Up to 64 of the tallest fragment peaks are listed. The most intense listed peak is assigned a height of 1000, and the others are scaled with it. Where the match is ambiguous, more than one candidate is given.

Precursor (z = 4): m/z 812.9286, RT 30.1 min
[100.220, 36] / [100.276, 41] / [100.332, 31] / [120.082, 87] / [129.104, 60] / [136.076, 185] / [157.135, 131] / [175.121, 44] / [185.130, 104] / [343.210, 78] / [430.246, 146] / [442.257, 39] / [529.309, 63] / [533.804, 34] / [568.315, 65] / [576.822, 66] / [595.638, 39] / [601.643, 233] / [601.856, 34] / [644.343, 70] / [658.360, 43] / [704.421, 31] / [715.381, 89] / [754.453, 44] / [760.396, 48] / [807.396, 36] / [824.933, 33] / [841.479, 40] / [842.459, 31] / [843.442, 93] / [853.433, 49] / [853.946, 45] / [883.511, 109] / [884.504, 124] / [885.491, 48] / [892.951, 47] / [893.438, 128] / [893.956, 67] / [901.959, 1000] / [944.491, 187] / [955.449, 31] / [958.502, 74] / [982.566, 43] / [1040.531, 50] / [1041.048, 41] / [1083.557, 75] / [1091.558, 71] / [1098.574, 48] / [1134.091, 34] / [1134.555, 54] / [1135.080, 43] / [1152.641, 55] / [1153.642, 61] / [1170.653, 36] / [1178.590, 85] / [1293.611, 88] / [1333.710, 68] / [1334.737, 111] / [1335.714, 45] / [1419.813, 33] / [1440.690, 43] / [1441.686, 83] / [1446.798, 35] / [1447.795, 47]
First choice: VRLTNGIEVTSYIPGEGHNLQEHSVVMIR, probability 99%
Mods: none
Formula: C141H230N42O44S
Mass error: +2.5 ppm
Share of listed intensity explained: 57%
Cleavages seen: 15 of 28
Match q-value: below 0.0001
Protein: Small ribosomal subunit protein uS12 (rpsL, A0A4P6HSS4)
Precursor neutral mass: 3247.685 Da
Order not fixed by the main ion series: V1-I7, H18-L20, Q21-E22, S24-I28
Assignments:
120.082,b2-NH3(2+)
136.076,Imm-Y
175.121,y1
442.257,b8(2+)
533.804,b10-NH3(2+)
576.822,b11-H2O(2+)
601.643,y16(3+)
658.360,b12-H2O(2+)
704.421,y6
715.381,b13-NH3(2+)
754.453,b7
760.396,y13(2+)
824.933,y14(2+)
841.479,y7
853.433,y15(2+)
883.511,b8
892.951,y16-H2O(2+)
893.438,y16-NH3(2+)
893.956,b17(2+)
901.959,y16(2+)
958.502,y17(2+)
982.566,b9
1083.557,y19(2+)
1098.574,y9
1134.091,y20(2+)
1152.641,b11-H2O
1153.642,b11-NH3
1170.653,b11
1333.710,b12
1446.798,b13
1447.795,b13 isotope

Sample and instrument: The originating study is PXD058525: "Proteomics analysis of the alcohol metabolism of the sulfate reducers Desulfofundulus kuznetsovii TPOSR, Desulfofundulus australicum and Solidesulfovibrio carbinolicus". The sample: material: cells; genotype: wild type; treatment: electron donor: ethanol; dose: 20 mM; medium: sulfate basal medium with cobalt and vitamin B12; time: mid-exponential phase. The enzyme used for digestion was trypsin. Instrument used: Orbitrap Exploris 480. Fragmentation used: HCD.